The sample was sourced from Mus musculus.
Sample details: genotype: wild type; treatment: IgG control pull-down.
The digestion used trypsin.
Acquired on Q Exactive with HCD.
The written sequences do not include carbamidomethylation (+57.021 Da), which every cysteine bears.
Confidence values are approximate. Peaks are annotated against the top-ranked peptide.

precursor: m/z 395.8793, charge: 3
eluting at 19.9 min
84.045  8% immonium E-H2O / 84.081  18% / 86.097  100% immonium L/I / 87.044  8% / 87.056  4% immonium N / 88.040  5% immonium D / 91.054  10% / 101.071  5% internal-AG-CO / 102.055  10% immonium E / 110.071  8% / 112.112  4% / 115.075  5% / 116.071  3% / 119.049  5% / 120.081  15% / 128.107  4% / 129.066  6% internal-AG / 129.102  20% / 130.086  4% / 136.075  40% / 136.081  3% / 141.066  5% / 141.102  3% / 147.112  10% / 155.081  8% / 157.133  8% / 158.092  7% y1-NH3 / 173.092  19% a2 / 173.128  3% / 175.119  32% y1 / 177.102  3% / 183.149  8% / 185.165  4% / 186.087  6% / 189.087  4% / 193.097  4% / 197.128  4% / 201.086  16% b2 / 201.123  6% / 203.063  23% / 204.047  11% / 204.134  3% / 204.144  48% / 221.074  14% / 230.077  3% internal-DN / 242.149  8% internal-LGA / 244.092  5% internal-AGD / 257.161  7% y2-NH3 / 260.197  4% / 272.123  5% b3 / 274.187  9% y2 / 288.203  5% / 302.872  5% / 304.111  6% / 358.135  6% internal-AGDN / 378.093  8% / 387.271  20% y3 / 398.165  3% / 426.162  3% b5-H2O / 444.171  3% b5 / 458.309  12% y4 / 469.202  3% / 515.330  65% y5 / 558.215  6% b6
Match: AEAGDNLGALVR (99%)
Modified residues: none | Molecular formula: C49H84N16O18 | Monoisotopic mass: 1184.6149 Da | Precursor mass error: +0.9 ppm | Explained intensity: 51% | Cleavages seen: 9 of 11 | Protein match: Elongation factor Tu, mitochondrial (Tufm, Q8BFR5) | Residues: 316-327 | Organism: Mus musculus | Measured neutral mass: 1184.616 Da | Order not shown by the fragments: A1-E2, G4-D5